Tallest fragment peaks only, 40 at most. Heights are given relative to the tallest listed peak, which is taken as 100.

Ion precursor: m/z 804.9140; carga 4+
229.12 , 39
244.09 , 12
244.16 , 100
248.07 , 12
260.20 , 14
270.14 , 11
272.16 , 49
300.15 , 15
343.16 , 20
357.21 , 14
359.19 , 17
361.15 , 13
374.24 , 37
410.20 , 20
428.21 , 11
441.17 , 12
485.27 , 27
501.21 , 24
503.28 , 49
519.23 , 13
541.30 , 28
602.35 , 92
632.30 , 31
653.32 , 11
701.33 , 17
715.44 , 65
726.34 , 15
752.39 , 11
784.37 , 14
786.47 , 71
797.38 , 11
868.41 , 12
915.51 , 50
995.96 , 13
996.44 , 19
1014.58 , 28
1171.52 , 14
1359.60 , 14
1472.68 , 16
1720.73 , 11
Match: (+57.02)-TLSC(+57.02)LSTSTDAASVVHSTDLVVEAIVENLK, 40% or anything else, 60%
Observed mass: 3215.627 Da
Ion assignments: {"a_2+": 244.16, "y_5+": 602.35, "y_7+": 786.47, "y_6+": 715.44, "y_8+": 915.51, "b_2+": 272.16, "y_4+": 503.28, "internal-DL": 229.12, "y_3+": 374.24, "b_5+": 632.30, "y_9+": 1014.58, "y_4-H2O+": 485.27, "b_4-H2O+": 501.21, "internal-VEN": 343.16, "b_3+": 359.19, "internal-VEA": 300.15, "y_3-NH3+": 357.21, "y_2+": 260.20, "b_19++": 995.96, "b_4+": 519.23, "internal-LSC(+57.02)": 361.15, "internal-EN": 244.09, "internal-SC(+57.02)": 248.07, "internal-HSTD": 441.17}

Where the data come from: Proteins were proteolysed with trypsin. MS/MS fragmentation: HCD.